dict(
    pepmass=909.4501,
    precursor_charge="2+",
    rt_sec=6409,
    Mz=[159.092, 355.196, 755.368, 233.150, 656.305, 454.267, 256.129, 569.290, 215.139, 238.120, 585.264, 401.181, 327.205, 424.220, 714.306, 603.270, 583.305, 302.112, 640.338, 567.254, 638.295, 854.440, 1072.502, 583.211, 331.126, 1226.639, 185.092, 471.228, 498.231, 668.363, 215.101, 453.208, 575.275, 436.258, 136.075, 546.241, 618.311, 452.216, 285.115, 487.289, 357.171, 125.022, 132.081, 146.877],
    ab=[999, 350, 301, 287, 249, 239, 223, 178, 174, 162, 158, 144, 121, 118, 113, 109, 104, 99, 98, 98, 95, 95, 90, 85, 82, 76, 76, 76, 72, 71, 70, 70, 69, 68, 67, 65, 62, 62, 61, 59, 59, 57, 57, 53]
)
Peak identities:
ion	m/z
y2 +LT	233.150
b2 +VD	215.101
b3 +W	401.181
b4 +P	498.231
b5 +S	585.264
b6 +A	656.305
b7 +V	755.368
b8 +V	854.440
y2-18	215.139
b5-18	567.254
b6-18	638.295
internal PS	185.092
internal PSA-18	238.120
internal PSA	256.129
internal DW	302.112
internal EGGS	331.126
internal PSAV	355.196
internal PSAVV	454.267
internal PSAVVE	583.305
immonium W	159.092
Best match: VDWPSAVVEGGSSGSGLLT, 90%
PTMs: none | Chemical formula: C79H124N20O29 | Precursor mass error: +0.7 ppm | Explained intensity: 68% | Residues whose order the peaks leave open: V1-D2, E9-L17, L18-T19

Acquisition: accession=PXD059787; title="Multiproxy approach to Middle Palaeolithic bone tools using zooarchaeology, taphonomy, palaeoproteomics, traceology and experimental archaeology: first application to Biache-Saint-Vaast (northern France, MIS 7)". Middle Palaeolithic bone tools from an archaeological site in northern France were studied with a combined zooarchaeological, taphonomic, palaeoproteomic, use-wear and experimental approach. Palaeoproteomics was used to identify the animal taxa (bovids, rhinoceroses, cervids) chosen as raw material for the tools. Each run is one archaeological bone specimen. Cleaved with trypsin. Fragmentation by HCD.